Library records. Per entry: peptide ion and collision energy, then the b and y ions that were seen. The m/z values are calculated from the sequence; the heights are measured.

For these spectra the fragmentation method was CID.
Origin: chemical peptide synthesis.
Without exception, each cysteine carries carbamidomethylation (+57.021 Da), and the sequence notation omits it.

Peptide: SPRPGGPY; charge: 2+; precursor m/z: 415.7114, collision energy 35
185.09 5 b2
276.65 1 b6²⁺
279.13 46 y2
323.67 10 y6²⁺
325.17 100 b7²⁺
336.16 8 y3
341.19 48 b3
372.20 25 y7²⁺
393.18 53 y4
438.25 1 b4
490.23 53 y5
495.27 10 b5
552.29 64 b6
646.33 18 y6
743.38 2 y7

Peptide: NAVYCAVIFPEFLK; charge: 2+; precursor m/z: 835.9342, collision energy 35
285.16 11 b3
407.27 4 y3
448.22 4 b4
536.31 2 y4
608.25 4 b5
612.33 2 y10²⁺
633.36 60 y5
679.29 10 b6
693.86 5 y11²⁺
743.39 3 y12²⁺
778.36 25 b7
778.91 6 y13²⁺
780.43 100 y6
891.44 37 b8
893.51 53 y7
992.58 24 y8
1038.51 31 b9
1063.62 18 y9
1223.65 23 y10
1264.60 3 b11
1386.71 39 y11
1411.67 2 b12
1485.78 4 y12
1524.76 4 b13

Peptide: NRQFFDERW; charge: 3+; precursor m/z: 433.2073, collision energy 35
200.11 2 b3²⁺
205.10 9 y1
245.62 8 y3²⁺
271.15 3 b2
273.64 9 b4²⁺
303.14 15 y4²⁺
347.18 65 b5²⁺
361.20 5 y2
376.67 26 y5²⁺
399.21 17 b3
404.69 37 b6²⁺
450.21 7 y6²⁺
469.21 2 b7²⁺
490.24 20 y3
514.24 4 y7²⁺
546.28 76 b4
547.26 35 b8²⁺
592.29 4 y8²⁺
605.27 100 y4
693.35 8 b5
752.34 13 y5

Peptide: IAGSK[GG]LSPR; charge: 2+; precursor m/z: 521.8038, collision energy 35
175.12 5 y1
185.13 10 b2
242.15 3 b3
272.17 34 y2
329.18 3 b4
357.72 8 y5²⁺
359.20 55 y3
401.23 9 y6²⁺
429.74 100 y7²⁺
465.26 79 y8²⁺
472.29 47 y4
571.32 18 b5
684.40 33 b6
714.43 14 y5
771.44 25 b7
801.46 8 y6
858.48 53 y7
868.49 1 b8
929.52 8 y8

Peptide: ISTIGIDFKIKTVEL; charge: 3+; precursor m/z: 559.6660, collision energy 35
201.12 4 b2
488.28 3 b9²⁺
489.31 25 y8²⁺
544.82 3 b10²⁺
546.82 1 y9²⁺
603.36 4 y10²⁺
631.87 44 y11²⁺
688.41 28 y12²⁺
700.39 3 b7
702.44 3 y6
708.93 1 b13²⁺
738.94 100 y13²⁺
773.45 17 b14²⁺
782.45 51 y14²⁺

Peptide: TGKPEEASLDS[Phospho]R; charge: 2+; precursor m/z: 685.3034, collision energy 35
287.17 21 b3
342.12 24 y2
384.22 2 b4
400.69 2 b8²⁺
429.17 1 y7²⁺
457.14 3 y3
493.69 9 y8²⁺
513.27 9 b5
514.75 1 b10²⁺
542.22 4 y9²⁺
570.23 7 y4
598.25 4 b11²⁺
606.27 35 y10²⁺
634.78 3 y11²⁺
642.31 19 b6
657.26 29 y5
713.35 13 b7
728.30 12 y6
800.38 6 b8
857.34 6 y7
913.46 7 b9
986.38 43 y8
1028.49 34 b10
1083.44 100 y9
1195.49 3 b11

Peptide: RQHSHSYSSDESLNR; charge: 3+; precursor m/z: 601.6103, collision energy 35
285.17 6 b2
289.16 6 y2
309.66 31 y5²⁺
323.66 34 b5²⁺
367.18 51 y6²⁺
402.25 6 y3
422.23 29 b3
448.71 34 b7²⁺
489.28 40 y4
492.23 43 b8²⁺
509.26 26 b4
535.74 11 y9²⁺
579.26 26 y10²⁺
593.26 91 b10²⁺
618.32 54 y5
646.32 34 b5
647.79 23 y11²⁺
657.78 37 b11²⁺
691.30 23 y12²⁺
701.29 9 b12²⁺
733.35 34 y6
757.83 11 b13²⁺
759.83 11 y13²⁺
814.86 17 b14²⁺
820.38 63 y7
823.86 3 y14²⁺
896.41 3 b7
907.41 100 y8
1070.48 31 y9
1157.51 34 y10

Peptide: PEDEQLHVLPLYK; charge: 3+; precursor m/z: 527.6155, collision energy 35
227.10 9 b2
310.18 7 y2
342.13 9 b3
423.26 2 y3
425.19 33 b7²⁺
435.27 15 y7²⁺
471.17 5 b4
474.72 16 b8²⁺
491.81 5 y8²⁺
520.31 16 y4
531.27 2 b9²⁺
555.84 5 y9²⁺
579.79 15 b10²⁺
599.23 5 b5
620.36 14 y10²⁺
633.40 22 y5
636.34 14 b11²⁺
677.87 100 y11²⁺
712.31 11 b6
717.87 6 b12²⁺
732.47 30 y6
742.39 69 y12²⁺
849.37 4 b7
869.52 10 y7
948.44 2 b8
982.61 2 y8
1061.53 8 b9
1271.66 3 b11

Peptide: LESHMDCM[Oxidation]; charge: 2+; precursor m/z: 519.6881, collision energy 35
166.05 27 y1
234.12 16 b4²⁺
243.13 37 b2
326.08 56 y2
330.17 4 b3
355.11 1 y5²⁺
357.15 2 b6²⁺
398.62 4 y6²⁺
437.17 18 b7²⁺
441.11 34 y3
463.15 17 y7²⁺
467.22 42 b4
572.15 23 y4
598.27 29 b5
709.21 3 y5
713.29 85 b6
796.24 95 y6
873.32 100 b7
925.28 12 y7

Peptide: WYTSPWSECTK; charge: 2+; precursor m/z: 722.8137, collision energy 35
248.16 2 y2
350.15 21 b2
405.68 4 y6²⁺
408.19 6 y3
451.20 17 b3
454.20 7 y7²⁺
537.23 6 y4
538.23 8 b4
548.24 4 y9²⁺
624.27 12 y5
629.77 10 y10²⁺
635.28 7 b5
810.35 5 y6
821.36 5 b6
907.40 67 y7
908.39 20 b7
994.43 44 y8
1037.44 3 b8
1095.48 100 y9
1197.47 1 b9
1258.54 6 y10
1298.51 4 b10

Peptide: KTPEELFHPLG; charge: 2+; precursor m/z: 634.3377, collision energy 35
189.12 1 y2
230.15 13 b2
285.66 3 y5²⁺
286.18 43 y3
342.20 1 y6²⁺
406.72 5 y7²⁺
423.24 8 y4
456.25 4 b4
471.24 3 y8²⁺
491.75 10 b8²⁺
519.77 34 y9²⁺
540.28 10 b9²⁺
570.30 69 y5
585.29 6 b5
596.82 72 b10²⁺
683.39 10 y6
698.37 6 b6
812.43 12 y7
845.44 15 b7
941.47 4 y8
982.50 76 b8
1038.53 100 y9
1139.57 21 y10

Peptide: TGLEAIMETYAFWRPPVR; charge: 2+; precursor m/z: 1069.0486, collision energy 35
468.29 90 y4
472.24 10 b5
585.32 10 b6
596.32 5 y9²⁺
624.39 7 y5
646.85 45 y10²⁺
716.36 7 b7
810.47 7 y6
833.43 7 y13²⁺
845.41 5 b8
868.95 100 y14²⁺
933.47 5 y15²⁺
957.54 7 y7
990.01 12 y16²⁺
1018.52 14 y17²⁺
1028.58 14 y8
1180.56 7 b11
1191.64 12 y9
1292.69 26 y10
1327.62 7 b12
1421.73 7 y11
1552.77 12 y12
1669.80 74 b14
1962.98 24 b17

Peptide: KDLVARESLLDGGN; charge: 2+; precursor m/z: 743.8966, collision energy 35
244.13 2 b2
357.21 2 b3
362.13 5 y4
456.28 3 b4
475.21 8 y5
506.79 2 b9²⁺
527.32 2 b5
563.33 10 b10²⁺
588.30 3 y6
620.85 100 b11²⁺
622.34 2 y12²⁺
649.36 8 b12²⁺
675.33 2 y7
677.87 21 b13²⁺
679.85 2 y13²⁺
683.42 4 b6
804.37 1 y8
812.46 8 b7
899.49 5 b8
960.47 4 y9
1012.58 16 b9
1031.51 13 y10
1125.66 26 b10
1130.58 5 y11
1240.69 7 b11
1243.66 10 y12
1358.69 8 y13

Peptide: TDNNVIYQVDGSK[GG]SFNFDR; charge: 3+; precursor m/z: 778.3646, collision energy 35
290.15 1 y2
437.21 3 y3
445.17 5 b4
514.25 5 y7²⁺
544.24 22 b5
551.26 6 y4
557.77 3 y8²⁺
586.28 14 y9²⁺
643.79 16 y10²⁺
657.32 8 b6
693.33 16 y11²⁺
698.33 7 y5
757.36 14 y12²⁺
785.36 14 y6
820.38 3 b7
838.89 100 y13²⁺
895.43 86 y14²⁺
944.96 16 y15²⁺
948.44 2 b8
1001.98 9 y16²⁺
1027.50 3 y7
1047.51 3 b9
1059.01 43 y17²⁺
1079.99 2 b18²⁺
1114.53 1 y8
1116.52 2 y18²⁺
1162.54 3 b10
1171.55 6 y9
1286.58 4 y10
1385.64 2 y11